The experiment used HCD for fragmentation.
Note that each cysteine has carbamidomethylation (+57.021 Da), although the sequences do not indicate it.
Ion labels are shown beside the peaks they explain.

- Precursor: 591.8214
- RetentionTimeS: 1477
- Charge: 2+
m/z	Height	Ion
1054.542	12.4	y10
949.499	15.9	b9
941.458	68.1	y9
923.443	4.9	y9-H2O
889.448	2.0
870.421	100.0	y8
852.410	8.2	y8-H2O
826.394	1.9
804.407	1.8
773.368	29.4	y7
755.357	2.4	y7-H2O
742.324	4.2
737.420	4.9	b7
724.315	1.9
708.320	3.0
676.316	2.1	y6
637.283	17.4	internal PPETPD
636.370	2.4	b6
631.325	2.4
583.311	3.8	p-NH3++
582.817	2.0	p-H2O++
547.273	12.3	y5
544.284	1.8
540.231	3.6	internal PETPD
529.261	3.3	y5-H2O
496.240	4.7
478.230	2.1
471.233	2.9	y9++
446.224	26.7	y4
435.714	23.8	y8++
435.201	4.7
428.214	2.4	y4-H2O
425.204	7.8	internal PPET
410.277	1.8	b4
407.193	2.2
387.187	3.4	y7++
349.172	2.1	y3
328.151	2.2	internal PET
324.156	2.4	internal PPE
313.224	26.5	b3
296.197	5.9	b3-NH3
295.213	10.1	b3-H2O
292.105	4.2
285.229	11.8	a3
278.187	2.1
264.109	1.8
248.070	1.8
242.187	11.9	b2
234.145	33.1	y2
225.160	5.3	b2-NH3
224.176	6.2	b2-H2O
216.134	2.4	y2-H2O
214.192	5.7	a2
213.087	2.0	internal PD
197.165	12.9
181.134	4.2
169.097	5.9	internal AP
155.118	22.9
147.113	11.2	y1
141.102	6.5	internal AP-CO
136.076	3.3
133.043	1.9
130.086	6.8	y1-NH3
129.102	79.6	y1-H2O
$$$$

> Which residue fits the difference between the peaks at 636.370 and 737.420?
gap=101.050; residue=threonine (T); residue mass=101.048

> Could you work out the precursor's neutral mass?
It is 1181.628 Da, since (m/z − 1.00728) × 2 gives that value.

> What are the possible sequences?
- KIAPPETPDSK, confident, 99%

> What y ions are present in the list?
y1, y2, y3, y4, y5, y6, y7, y8, y9 and y10.

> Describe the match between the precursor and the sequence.
Error in ppm: -0.8 (calculated m/z 591.8219).

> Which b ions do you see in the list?
b2, b3, b4, b6, b7 and b9.